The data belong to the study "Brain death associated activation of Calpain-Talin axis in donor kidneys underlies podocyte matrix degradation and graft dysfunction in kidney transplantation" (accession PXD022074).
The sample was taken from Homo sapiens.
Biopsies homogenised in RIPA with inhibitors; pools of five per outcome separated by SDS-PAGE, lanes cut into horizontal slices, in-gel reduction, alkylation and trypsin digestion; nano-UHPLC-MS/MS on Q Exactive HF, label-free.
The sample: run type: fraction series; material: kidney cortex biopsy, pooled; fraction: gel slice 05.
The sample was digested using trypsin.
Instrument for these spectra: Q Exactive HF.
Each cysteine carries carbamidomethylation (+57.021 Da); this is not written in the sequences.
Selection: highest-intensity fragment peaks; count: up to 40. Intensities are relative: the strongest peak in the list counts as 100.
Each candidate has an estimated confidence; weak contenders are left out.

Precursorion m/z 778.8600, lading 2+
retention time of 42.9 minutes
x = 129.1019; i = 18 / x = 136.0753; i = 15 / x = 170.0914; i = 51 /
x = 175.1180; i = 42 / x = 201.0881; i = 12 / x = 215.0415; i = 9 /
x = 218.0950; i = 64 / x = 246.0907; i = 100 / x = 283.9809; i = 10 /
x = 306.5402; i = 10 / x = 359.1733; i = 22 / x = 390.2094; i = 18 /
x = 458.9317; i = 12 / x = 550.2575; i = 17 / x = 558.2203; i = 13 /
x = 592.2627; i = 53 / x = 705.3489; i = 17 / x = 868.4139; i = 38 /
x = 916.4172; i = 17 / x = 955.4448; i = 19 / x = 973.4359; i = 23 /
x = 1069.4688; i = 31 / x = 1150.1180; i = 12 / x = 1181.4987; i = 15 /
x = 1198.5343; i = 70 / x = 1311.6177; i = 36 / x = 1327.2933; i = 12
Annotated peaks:
175.1180 y1 +R
390.2094 y3 +NT
592.2627 y5 +SD
705.3489 y6 +L
868.4139 y7 +Y
955.4448 y8 +S
1198.5343 y10 +EN
1311.6177 y11 +I
246.0907 b2 +NM
359.1733 b3 +I
1181.4987 y10-NH3
218.0950 a2
136.0753 Imm-Y
Matches:
  NMIENSYLSDNTR: 90%
PTMs: none
Elemental formula: C63H101N19O25S
Precursor mass error: +7.6 ppm
Explained intensity: 67%
Bond coverage: 8 of 12
Taxon: Homo sapiens
Measured neutral mass: 1555.705 Da